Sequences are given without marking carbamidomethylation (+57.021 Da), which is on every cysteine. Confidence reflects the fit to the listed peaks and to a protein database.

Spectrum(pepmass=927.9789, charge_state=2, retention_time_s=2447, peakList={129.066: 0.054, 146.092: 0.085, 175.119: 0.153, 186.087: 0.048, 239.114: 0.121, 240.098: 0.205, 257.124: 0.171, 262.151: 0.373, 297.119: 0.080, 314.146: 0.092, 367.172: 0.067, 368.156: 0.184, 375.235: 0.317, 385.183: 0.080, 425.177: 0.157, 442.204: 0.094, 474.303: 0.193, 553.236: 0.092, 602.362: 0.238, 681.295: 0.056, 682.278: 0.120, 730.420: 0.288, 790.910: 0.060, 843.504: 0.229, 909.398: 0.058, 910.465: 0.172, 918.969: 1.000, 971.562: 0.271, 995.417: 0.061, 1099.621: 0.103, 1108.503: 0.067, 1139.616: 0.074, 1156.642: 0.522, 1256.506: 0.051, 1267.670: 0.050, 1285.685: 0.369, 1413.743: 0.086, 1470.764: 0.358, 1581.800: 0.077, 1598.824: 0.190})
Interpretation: QQQGQQ(+0.98)GQQLQQVISR (0.98)
PTMs: deamidation on Q6 | Formula: C75H127N27O28 | Precursor mass error: +4.8 ppm | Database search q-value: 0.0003 | Precursor neutral mass: 1853.943 Da | Stretches of unproven order: none
Peak assignments:
| m/z | ion |
|---|---|
| 175.119 | y1+ +R |
| 262.151 | y2+ +S |
| 375.235 | y3+ +I |
| 474.303 | y4+ +V |
| 602.362 | y5+ +Q |
| 730.420 | y6+ +Q |
| 843.504 | y7+ +L |
| 971.562 | y8+ +Q |
| 1099.621 | y9+ +Q |
| 1156.642 | y10+ +G |
| 1285.685 | y11+ +Q(+0.98) |
| 1413.743 | y12+ +Q |
| 1470.764 | y13+ +G |
| 1598.824 | y14+ +Q |
| 257.124 | b2+ +QQ |
| 385.183 | b3+ +Q |
| 442.204 | b4+ +G |
| 1139.616 | y10-NH3+ |
| 1267.670 | y11-H2O+ |
| 1581.800 | y14-NH3+ |
| 790.910 | y14-H2O++ |
| 239.114 | b2-H2O+ |
| 240.098 | b2-NH3+ |
| 367.172 | b3-H2O+ |
| 368.156 | b3-NH3+ |
| 425.177 | b4-NH3+ |
| 553.236 | b5-NH3+ |
| 681.295 | b6-H2O+ |
| 682.278 | b6-NH3+ |
| 995.417 | b9-NH3+ |
| 1108.503 | b10-NH3+ |
| 918.969 | precursor-H2O++ |
| 186.087 | QG internal |
| 314.146 | QQG internal |

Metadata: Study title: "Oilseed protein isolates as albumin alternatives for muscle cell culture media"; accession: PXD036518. Experimental condition: organism: Brassica napus; material: rapeseed protein isolate; extract: alkaline extraction, acid precipitation, soluble at pH 7.2, ultrafiltration 3 kDa. Proteins were proteolysed with trypsin. The fragmentation method was HCD, and the measurements were made on Orbitrap Exploris 480.